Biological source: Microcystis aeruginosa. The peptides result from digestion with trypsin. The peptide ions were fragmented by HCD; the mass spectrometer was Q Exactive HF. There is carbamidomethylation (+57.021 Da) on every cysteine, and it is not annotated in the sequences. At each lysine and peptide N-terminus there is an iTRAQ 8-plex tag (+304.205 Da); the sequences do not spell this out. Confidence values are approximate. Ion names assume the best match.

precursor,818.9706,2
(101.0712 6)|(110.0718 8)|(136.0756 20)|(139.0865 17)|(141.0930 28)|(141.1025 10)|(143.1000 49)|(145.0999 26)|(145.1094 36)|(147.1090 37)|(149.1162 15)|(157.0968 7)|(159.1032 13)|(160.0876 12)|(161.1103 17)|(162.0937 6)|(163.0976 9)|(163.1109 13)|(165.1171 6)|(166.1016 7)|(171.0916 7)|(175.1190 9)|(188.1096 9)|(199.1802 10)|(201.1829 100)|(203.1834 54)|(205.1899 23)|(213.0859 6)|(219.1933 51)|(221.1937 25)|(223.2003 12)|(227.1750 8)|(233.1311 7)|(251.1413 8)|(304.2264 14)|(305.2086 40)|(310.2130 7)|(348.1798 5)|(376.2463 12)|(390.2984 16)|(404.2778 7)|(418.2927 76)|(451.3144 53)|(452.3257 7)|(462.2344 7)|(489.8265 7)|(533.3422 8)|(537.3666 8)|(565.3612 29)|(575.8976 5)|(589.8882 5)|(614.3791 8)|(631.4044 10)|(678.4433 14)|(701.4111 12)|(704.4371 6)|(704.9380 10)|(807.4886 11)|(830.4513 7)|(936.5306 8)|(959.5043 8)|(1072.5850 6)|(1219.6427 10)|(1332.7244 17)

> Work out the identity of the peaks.
136.08 imm(Y)
305.21 tag ion
390.30 a1
418.29 b1
451.31 y1
537.37 a2
565.36 b2
614.38 y2
678.44 b3
701.41 y3
807.49 b4
830.45 y4
936.53 b5
959.50 y5
1072.59 y6
1219.64 y7

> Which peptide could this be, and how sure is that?
IFLEESYK (confidence 0.99)